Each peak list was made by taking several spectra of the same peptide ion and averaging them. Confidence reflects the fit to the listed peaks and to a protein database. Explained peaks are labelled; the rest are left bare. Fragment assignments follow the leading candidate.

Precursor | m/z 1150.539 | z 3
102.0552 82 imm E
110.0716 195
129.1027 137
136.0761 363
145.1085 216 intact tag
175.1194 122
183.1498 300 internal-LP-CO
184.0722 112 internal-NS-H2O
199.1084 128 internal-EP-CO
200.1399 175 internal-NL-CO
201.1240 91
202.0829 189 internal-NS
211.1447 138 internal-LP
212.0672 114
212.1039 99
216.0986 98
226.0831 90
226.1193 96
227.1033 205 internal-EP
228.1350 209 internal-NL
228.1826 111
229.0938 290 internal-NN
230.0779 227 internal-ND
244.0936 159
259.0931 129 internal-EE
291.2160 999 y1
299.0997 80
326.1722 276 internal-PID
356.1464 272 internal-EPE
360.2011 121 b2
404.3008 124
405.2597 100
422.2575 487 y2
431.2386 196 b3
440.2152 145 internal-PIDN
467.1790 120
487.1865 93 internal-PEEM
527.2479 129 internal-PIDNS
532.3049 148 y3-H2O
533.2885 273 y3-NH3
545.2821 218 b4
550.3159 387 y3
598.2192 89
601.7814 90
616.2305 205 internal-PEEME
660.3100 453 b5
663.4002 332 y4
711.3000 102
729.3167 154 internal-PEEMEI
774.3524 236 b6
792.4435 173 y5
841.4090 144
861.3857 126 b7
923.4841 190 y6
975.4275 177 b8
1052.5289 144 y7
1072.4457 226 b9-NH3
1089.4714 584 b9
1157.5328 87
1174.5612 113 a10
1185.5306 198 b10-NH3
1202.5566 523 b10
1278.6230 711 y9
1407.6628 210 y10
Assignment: [iTRAQ4plex]-TNANDNSNNLPIDNSSNIEPEEMEIQMK[iTRAQ4plex]
Chance of being right: 99%
Theoretical neutral mass: 3448.5966 Da; Intensity explained: 81%; Stretches of unproven order: T1-N2, P11-I18, P20-E21

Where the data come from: Species: Plasmodium falciparum. Peptides were fragmented with HCD.